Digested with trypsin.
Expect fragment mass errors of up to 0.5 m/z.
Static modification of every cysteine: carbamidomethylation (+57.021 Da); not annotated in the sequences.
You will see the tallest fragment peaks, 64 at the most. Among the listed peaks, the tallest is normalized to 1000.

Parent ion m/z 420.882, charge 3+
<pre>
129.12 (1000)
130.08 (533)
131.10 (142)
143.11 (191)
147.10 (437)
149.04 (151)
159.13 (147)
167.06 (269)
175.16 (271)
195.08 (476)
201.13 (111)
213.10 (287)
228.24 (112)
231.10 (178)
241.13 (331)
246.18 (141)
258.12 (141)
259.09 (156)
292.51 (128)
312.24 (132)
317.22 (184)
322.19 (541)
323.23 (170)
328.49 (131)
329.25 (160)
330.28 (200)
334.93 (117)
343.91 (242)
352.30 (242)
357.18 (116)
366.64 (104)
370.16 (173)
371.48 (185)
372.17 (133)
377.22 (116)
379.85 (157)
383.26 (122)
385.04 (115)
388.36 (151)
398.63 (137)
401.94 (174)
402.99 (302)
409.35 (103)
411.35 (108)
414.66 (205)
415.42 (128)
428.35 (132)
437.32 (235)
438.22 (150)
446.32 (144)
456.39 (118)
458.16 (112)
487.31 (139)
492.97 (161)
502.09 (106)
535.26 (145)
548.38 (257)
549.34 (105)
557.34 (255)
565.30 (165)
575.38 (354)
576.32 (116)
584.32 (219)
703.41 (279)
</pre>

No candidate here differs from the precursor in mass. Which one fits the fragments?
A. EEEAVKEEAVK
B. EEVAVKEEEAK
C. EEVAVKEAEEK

A.

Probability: 99%
Peak identities: 147.10 is y1 | 246.18 is y2 | 317.22 is y3 | 446.32 is y4 | 575.38 is y5 | 703.41 is y6 | 352.30 is y6^2 | 401.94 is y7^2 | 437.32 is y8^2 | 502.09 is y9^2 | 259.09 is b2 | 129.12 is y1-18 | 241.13 is b2-18 | 370.16 is b3-18 | 231.10 is a2 | 576.32 is y5 M+1